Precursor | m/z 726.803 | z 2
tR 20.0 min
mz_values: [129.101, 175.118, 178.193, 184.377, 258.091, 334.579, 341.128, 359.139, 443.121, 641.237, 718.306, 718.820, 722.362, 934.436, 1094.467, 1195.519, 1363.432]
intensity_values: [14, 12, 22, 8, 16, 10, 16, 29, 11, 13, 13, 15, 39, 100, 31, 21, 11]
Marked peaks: 175.118: y1, 722.362: y6, 934.436: y8, 1094.467: y9, 1195.519: y10, 258.091: b2, 359.139: b3, 341.128: b3-H2O
Leading candidate: C[+57.0215]PTC[+57.0215]PDAC[+57.0215]STKR (0.90)
Calculated monoisotopic mass: 1451.5956 Da; Intensity explained: 69%; Organism: Homo sapiens; Measured neutral mass: 1451.591 Da; Stretches of unproven order: C1-P2, P5-D6, A7-K11

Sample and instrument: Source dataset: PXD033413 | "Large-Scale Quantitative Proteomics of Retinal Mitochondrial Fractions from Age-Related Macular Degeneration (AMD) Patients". Species: Homo sapiens. Conditions of this sample: material: retinal pigment epithelium, organelle-enriched fraction; clinical group: early AMD (Minnesota Grading System stage 2). The protein sample was treated with trypsin for digestion. Instrument | Orbitrap Fusion Lumos.